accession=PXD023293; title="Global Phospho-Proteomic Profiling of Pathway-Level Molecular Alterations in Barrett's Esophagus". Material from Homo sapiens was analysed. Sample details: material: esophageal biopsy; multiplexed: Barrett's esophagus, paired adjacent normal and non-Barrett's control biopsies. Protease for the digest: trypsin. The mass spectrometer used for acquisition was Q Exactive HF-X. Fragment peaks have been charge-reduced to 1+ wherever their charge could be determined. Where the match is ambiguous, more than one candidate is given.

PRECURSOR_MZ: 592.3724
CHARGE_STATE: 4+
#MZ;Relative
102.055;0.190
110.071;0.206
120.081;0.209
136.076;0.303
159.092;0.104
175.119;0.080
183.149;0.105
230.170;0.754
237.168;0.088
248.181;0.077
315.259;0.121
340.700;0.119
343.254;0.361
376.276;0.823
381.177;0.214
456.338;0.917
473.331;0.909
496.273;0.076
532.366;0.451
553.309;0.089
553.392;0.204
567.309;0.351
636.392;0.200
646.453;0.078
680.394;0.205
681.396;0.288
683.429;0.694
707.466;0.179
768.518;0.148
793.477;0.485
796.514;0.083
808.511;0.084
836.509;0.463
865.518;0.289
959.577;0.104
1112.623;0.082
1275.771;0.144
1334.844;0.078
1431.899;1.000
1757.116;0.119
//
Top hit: (+229.16)-ILPPGEVPLK(+229.16)DIYPK(+229.16)
Estimated confidence: 0.99
Next best: -
Modified residues: a TMT 6/10/11-plex tag on the N-terminus, a TMT 6/10/11-plex tag on K10 and a TMT 6/10/11-plex tag on K15
Calculated monoisotopic mass: 2365.4593 Da
Precursor mass error: +0.5 ppm
Matched intensity: 68%
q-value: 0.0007
Observed mass: 2365.460 Da
Residues whose order the peaks leave open: P4-G5, L9-I12
Peak annotations: 102.055: imm E, 136.076: imm Y, 230.170: cleaved tag, 237.168: y(2)^2, 315.259: a(1), 343.254: b(1), 376.276: y(1), 381.177: int. PPGE, 456.338: b(2), 473.331: y(2), 553.392: b(3), 636.392: y(3), 683.429: int. PLK(+229.16)D, 707.466: b(5), 796.514: int. PLK(+229.16)DI, 808.511: a(6), 836.509: b(6), 959.577: int. PLK(+229.16)DIY, 1334.844: y(7), 1431.899: y(8)